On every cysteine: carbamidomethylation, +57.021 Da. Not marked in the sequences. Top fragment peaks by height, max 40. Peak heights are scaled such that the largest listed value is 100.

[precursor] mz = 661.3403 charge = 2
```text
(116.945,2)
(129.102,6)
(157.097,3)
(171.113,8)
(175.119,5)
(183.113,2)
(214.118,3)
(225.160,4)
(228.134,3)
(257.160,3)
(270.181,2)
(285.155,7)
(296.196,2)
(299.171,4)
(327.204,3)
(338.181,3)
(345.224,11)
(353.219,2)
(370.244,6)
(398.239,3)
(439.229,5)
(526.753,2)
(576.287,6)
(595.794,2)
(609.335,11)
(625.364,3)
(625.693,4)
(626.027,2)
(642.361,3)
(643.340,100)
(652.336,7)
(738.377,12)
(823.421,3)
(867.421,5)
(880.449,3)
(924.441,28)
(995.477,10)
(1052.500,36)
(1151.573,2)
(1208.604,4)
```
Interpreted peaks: 175.119 -> y1, 338.181 -> y2, 439.229 -> y3, 609.335 -> y5, 738.377 -> y6, 867.421 -> y7, 924.441 -> y8, 995.477 -> y9, 1052.500 -> y10, 526.753 -> y10(2+), 1151.573 -> y11, 576.287 -> y11(2+), 171.113 -> b2, 270.181 -> b3, 327.204 -> b4, 398.239 -> b5, 595.794 -> y12-18(2+), 370.244 -> a5, 652.336 -> p-18(2+), 129.102 -> internal-GV-28, 157.097 -> internal-GV, 214.118 -> internal-GVG, 228.134 -> internal-VGA, 285.155 -> internal-GVGA
Peptide: LGVGAGEQ[Deamidated]GLTYR (secure, 99%)
Mods: deamidation on Q8; Formula: C57H92N16O20; Monoisotopic mass: 1320.6674 Da; Cleavages seen: 10 of 12; Observed mass: 1320.666 Da

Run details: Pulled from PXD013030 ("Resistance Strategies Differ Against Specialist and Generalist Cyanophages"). Conditions of this sample: organism: Synechococcus; treatment: uninfected. For digestion, trypsin was used. Measured on Q Exactive (HCD).